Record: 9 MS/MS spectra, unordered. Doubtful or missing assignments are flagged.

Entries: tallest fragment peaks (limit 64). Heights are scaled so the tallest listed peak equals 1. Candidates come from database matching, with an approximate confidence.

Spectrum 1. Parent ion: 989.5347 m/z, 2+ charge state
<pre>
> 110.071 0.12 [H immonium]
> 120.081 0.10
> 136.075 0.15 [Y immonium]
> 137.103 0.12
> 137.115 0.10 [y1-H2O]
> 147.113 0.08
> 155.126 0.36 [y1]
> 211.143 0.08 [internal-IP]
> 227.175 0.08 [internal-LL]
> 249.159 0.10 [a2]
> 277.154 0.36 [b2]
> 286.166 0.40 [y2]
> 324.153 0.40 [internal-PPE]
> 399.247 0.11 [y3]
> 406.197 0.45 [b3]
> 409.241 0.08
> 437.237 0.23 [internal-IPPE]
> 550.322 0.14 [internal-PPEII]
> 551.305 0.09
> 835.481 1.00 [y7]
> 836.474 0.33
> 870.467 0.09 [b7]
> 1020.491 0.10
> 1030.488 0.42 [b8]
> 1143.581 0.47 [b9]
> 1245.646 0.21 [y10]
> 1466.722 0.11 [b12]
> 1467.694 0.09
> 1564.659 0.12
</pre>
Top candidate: LYELLTHC[Carbamidomethyl]IPPEIIMK[Label:13C(6)15N(2)]
Confidence: very high
From protein: Replication factor C subunit 3 (RFC3, P40938)
Location: 278-293

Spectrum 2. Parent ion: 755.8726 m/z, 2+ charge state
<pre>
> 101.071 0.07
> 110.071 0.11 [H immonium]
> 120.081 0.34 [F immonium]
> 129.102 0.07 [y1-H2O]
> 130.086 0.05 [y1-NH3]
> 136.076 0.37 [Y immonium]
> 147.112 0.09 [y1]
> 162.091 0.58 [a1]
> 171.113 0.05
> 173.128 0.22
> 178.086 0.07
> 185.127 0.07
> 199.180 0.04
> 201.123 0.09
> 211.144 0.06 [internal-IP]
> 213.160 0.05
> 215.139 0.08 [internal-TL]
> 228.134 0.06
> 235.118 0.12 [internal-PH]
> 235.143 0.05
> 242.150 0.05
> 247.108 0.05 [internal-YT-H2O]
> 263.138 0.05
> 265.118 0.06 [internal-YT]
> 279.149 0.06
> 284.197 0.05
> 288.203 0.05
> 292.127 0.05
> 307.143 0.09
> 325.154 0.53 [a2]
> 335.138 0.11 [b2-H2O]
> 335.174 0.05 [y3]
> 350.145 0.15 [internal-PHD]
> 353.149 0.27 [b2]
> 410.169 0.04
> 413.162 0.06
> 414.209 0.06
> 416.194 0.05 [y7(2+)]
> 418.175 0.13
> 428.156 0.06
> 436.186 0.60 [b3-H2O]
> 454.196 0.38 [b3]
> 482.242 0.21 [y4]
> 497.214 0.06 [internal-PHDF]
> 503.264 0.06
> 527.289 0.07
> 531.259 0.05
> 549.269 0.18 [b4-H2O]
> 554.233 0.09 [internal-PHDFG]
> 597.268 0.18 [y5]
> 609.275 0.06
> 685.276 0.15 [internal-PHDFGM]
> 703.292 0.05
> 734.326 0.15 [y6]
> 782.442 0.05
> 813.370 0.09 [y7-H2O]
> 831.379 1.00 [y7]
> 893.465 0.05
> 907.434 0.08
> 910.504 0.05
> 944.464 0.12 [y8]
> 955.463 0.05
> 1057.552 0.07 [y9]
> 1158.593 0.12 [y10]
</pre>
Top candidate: [Acetyl]-FYTLIPHDFGMK
Confidence: high
From protein: Poly [ADP-ribose] polymerase 1 (PARP1, P09874)
Location: 736-747

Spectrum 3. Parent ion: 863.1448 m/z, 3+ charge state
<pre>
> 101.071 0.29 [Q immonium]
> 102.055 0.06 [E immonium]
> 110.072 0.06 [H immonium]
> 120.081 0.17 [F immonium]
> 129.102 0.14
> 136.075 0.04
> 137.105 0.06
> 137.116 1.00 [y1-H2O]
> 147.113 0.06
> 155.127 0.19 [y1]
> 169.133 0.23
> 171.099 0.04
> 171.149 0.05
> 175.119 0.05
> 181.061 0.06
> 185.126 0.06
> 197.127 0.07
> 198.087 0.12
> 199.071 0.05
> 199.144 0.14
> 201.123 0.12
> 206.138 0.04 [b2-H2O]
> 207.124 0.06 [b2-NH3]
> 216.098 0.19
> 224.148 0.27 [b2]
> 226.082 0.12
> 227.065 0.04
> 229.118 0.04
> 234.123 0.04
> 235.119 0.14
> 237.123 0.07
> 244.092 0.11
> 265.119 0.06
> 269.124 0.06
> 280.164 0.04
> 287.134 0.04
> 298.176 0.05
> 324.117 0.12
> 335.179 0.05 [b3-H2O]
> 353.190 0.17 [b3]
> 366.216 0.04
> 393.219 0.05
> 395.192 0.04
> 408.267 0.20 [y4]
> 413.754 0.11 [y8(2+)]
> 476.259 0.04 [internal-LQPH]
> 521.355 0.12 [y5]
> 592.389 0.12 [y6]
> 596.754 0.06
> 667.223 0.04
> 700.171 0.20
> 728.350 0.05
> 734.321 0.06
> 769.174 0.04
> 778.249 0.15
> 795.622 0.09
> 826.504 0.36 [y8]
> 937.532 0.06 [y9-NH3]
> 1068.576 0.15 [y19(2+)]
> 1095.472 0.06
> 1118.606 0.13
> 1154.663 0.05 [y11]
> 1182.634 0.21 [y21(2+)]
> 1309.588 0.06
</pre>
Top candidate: SK[Label:13C(6)15N(2)]EVINR[Label:13C(6)15N(4)]PFTNESLQPHALGPVK[Label:13C(6)15N(2)]
Confidence: high
From protein: Kinesin-like protein KIF22 (KIF22, Q14807)
Location: 365-387

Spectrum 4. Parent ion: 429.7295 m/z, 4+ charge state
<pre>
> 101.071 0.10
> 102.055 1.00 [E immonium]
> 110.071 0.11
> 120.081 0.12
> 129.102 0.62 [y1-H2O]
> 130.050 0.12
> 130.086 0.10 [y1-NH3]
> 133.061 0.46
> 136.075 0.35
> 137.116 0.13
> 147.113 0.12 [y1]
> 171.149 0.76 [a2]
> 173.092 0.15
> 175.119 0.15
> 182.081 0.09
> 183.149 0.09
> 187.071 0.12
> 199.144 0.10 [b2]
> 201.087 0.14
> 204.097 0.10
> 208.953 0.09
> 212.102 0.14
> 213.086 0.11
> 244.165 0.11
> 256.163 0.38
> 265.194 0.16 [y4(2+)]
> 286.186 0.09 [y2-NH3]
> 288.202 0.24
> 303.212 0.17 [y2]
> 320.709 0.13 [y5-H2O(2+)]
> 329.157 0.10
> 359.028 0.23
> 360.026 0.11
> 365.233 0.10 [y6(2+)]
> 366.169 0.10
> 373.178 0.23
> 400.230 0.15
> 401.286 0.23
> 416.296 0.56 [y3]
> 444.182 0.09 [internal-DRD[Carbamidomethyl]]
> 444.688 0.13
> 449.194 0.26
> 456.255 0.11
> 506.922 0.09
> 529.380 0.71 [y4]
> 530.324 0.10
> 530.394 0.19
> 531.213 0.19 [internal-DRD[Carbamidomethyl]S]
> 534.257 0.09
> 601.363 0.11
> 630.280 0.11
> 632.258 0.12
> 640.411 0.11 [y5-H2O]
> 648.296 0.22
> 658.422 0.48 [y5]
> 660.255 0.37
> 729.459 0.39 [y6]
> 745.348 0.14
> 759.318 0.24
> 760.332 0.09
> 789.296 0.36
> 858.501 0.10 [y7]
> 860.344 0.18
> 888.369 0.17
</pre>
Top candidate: VVDRD[Carbamidomethyl]SEEAEIIRK
Confidence: very low
Other contenders: VVD[Carbamidomethyl]RDSEEAEIIRK (very low); VVDRDSE[Carbamidomethyl]EAEIIRK (very low); [Carbamidomethyl]-VVDRDSEEAEIIRK (very low)
Same sequence; the site is what is uncertain.

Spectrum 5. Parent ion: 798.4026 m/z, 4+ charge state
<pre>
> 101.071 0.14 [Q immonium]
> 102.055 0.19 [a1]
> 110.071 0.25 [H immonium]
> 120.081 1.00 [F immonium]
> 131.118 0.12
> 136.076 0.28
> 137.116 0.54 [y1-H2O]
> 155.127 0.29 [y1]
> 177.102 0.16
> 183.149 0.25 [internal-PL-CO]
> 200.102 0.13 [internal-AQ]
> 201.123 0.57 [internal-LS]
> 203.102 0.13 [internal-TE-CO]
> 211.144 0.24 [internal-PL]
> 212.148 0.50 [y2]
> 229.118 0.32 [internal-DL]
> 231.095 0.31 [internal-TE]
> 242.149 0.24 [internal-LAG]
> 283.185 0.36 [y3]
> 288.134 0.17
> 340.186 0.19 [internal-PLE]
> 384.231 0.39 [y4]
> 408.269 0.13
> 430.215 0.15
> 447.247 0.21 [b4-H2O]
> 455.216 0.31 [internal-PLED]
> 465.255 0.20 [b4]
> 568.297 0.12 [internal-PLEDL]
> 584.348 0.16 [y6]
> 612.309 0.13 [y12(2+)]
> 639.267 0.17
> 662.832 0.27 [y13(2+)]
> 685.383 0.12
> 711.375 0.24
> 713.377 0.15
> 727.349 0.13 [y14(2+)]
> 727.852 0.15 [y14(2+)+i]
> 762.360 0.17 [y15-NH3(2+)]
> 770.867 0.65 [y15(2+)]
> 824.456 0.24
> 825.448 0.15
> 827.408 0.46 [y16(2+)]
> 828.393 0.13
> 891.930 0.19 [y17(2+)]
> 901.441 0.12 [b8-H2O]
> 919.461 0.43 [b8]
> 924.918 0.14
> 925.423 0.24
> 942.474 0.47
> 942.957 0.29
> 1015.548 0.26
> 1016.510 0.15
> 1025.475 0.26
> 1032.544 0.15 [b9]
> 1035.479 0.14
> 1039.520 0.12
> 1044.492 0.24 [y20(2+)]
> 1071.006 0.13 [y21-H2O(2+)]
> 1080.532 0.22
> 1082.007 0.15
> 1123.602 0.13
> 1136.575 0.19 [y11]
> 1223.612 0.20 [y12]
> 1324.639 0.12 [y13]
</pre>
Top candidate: EK[Label:13C(6)15N(2)]AQPLEDLAGFTELSETSGHTQESLTAGK[Label:13C(6)15N(2)]
Confidence: high
From protein: Proliferation marker protein Ki-67 (MKI67, P46013)
Location: 2671-2700

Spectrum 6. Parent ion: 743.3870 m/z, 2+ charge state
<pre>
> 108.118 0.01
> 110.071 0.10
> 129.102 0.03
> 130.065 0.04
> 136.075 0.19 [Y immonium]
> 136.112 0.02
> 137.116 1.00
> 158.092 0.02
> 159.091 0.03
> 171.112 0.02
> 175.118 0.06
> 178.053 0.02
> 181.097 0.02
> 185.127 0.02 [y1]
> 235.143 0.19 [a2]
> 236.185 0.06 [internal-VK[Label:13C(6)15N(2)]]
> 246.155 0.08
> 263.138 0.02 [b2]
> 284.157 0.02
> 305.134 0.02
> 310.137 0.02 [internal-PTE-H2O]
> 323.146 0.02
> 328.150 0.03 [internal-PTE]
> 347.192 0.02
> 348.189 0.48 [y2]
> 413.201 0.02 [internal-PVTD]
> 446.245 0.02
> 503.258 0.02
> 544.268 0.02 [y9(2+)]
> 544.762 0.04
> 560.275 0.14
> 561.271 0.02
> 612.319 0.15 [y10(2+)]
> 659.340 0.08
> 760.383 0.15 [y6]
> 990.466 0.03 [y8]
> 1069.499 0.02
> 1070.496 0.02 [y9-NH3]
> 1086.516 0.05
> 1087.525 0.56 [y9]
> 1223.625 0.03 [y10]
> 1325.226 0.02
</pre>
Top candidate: YVK[Label:13C(6)15N(2)]PTEPVTDYR[Label:13C(6)15N(4)]
Confidence: very high
From protein: RNA exonuclease 4 (REXO4, Q9GZR2)
Location: 279-290

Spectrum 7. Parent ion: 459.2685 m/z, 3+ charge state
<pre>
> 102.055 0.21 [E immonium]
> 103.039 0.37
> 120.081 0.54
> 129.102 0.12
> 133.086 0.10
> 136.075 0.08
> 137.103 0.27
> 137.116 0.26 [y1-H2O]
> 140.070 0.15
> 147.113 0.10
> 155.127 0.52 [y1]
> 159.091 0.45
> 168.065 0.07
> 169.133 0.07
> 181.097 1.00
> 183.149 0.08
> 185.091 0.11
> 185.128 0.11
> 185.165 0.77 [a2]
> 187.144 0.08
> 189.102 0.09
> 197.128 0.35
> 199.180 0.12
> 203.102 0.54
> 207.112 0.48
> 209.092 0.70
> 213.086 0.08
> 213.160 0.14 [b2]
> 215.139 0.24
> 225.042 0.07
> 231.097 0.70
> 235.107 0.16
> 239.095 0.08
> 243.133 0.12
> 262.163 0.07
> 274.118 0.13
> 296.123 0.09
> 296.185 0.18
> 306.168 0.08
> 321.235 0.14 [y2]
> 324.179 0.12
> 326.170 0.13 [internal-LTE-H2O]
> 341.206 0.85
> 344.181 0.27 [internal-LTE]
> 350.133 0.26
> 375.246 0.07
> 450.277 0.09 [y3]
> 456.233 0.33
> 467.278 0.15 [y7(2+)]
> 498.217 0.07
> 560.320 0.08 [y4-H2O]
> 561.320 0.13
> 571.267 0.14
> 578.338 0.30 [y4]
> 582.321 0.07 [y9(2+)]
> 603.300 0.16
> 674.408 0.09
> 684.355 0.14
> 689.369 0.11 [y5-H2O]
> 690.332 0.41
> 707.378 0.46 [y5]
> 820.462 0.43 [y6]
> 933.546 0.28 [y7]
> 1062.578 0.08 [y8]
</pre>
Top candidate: VLTELLEQER[Label:13C(6)15N(4)]K[Label:13C(6)15N(2)]
Confidence: very high
From protein: Treacle protein (TCOF1, Q13428)
Location: 1318-1328

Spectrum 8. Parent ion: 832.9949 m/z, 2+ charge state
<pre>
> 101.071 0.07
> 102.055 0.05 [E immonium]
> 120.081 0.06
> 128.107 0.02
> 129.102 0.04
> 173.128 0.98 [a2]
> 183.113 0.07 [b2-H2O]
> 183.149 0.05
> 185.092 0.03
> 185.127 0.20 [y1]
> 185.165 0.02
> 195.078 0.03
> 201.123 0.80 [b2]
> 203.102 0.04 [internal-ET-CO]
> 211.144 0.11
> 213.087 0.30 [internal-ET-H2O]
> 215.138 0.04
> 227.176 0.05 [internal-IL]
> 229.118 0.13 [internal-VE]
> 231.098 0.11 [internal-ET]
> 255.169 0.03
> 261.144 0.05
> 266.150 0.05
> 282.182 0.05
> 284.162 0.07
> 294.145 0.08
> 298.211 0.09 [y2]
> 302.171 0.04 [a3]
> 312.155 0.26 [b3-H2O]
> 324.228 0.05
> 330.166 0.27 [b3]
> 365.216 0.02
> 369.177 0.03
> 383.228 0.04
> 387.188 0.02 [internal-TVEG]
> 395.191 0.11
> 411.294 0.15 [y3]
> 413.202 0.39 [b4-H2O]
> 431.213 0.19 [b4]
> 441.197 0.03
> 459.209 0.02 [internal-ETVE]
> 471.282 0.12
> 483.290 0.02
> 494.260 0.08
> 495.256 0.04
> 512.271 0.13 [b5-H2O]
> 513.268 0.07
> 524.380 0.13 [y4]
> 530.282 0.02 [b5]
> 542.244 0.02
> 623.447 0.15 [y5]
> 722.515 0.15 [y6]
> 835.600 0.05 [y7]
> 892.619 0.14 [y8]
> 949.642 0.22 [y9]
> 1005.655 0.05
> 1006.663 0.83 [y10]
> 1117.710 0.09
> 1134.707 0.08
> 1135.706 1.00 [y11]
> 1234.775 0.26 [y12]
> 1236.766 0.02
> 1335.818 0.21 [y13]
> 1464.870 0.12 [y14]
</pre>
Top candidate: TVETVEGGGLVVILLR[Label:13C(6)15N(4)]
Confidence: very high
From protein: RNA cytidine acetyltransferase (NAT10, Q9H0A0)
Location: 137-152

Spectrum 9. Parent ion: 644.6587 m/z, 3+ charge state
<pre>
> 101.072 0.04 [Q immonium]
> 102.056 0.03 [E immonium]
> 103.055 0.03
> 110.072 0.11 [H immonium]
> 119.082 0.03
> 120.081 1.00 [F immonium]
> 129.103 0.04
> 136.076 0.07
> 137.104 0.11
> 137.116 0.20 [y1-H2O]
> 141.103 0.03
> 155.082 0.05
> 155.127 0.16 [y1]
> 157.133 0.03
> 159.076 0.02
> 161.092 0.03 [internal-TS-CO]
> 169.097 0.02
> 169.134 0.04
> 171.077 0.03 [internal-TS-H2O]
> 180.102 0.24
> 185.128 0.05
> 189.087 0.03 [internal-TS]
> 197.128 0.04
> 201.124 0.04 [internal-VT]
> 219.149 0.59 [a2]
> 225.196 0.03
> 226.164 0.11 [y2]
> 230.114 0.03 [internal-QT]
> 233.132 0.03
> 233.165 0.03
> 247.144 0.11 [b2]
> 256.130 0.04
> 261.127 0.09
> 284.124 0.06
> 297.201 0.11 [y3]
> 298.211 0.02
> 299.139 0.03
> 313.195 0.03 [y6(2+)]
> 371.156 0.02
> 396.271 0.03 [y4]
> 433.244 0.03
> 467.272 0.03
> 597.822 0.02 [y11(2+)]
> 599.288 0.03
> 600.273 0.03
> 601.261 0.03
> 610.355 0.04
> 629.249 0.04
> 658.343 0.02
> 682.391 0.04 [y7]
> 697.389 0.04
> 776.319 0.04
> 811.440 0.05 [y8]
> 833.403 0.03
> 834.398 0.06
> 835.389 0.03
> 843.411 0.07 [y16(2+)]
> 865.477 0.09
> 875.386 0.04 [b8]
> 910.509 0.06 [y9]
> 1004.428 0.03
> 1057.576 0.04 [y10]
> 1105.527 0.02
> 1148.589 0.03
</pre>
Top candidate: FVTSTSDHFVEGQTVAAK[Label:13C(6)15N(2)]
Confidence: very high
From protein: Protein RRP5 homolog (PDCD11, Q14690)
Location: 765-782

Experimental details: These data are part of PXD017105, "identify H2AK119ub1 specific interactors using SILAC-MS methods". The sample was obtained from Homo sapiens. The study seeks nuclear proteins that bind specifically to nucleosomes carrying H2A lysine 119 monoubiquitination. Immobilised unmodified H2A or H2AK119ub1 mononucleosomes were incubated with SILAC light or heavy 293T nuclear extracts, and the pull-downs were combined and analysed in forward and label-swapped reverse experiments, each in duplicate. The sample: strain: HEK293T; material: nuclear extract pull-down; extract: mononucleosome pull-down, in-gel digest; bait: H2AK119ub1 mononucleosome and unmodified H2A mononucleosome mixed. Digest: trypsin. Setup: Q Exactive, HCD.